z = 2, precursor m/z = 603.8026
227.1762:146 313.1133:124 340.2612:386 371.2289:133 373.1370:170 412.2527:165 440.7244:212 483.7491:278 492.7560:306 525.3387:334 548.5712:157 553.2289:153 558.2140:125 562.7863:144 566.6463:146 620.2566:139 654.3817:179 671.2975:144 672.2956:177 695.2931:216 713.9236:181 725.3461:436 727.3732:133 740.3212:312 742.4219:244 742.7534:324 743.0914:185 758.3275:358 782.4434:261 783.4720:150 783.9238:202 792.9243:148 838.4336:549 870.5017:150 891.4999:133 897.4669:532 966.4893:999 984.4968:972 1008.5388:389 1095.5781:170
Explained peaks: 553.2289 y5 | 227.1762 b2 | 340.2612 b3 | 525.3387 b5 | 654.3817 b6 | 782.4434 b7 | 897.4669 b8 | 984.4968 b9 | 966.4893 b9-H2O | 373.1370 int. EQD | 412.2527 int. ILGQ
Suggested sequence: IILGQEQDSFG, probability 99%
Mods: none | Calculated mass: 1205.5928 Da | Precursor error: -1.8 ppm | Share of listed intensity explained: 40% | Bonds covered: 7 of 10 | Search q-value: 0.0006 | Protein's organism: Bos taurus | Measured neutral mass: 1205.591 Da | Cleavage: one end was not made by the enzyme | Stretches of unproven order: G4-Q5, F10-G11

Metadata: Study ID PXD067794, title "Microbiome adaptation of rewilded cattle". The biological source of the sample is Bos taurus. Recorded for this sample: material: feces; setting: rewilded free-ranging herd, forest and coastal foraging; extract: microbial cell protein, in-gel tryptic digest. The peptides come from proteins digested with trypsin. Which instrument? timsTOF Pro.